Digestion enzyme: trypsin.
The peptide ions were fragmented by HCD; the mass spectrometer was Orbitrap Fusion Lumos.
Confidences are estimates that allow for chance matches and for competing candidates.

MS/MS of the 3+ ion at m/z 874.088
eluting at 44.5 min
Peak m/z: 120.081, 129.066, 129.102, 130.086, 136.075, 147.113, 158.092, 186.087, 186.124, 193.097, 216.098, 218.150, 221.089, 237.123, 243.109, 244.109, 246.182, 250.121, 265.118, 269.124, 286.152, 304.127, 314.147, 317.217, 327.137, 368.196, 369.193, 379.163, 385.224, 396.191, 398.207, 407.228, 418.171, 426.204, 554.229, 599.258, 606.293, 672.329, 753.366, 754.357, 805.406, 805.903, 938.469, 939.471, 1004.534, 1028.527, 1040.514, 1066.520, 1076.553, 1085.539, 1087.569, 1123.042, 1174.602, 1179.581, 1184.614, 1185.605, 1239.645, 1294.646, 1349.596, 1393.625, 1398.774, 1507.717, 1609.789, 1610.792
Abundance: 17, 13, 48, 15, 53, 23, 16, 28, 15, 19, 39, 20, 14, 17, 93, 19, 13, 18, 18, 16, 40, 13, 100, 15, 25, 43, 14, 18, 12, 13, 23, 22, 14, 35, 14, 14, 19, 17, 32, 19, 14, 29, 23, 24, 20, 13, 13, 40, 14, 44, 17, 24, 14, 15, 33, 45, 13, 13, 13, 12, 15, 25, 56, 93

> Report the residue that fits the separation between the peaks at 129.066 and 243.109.
The peaks are 114.043 apart, matching asparagine (N) with residue mass 114.043.

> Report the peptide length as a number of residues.
Number of residues: 23.

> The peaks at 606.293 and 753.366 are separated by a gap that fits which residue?
A gap of 147.073 fits phenylalanine (F), residue mass 147.068.

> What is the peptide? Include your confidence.
GANAVGYTNYPDNVVFK[Carbamidomethyl]FC[Carbamidomethyl]EVAK
Match confidence: highly likely

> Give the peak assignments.
120.081 immonium F; 129.066 b_2; 129.102 y_1-18; 130.086 y_1-17; 136.075 immonium Y; 147.113 y_1; 218.150 y_2; 243.109 b_3; 286.152 a_4; 314.147 b_4; 317.217 y_3; 379.163 int YTN; 396.191 b_5-17; 606.293 y_5; 753.366 y_6; 805.406 y_13^2; 938.469 y_7; 939.471 y_7 M+1; 1085.539 y_8; 1184.614 y_9; 1609.789 y_13; 1610.792 y_13 M+1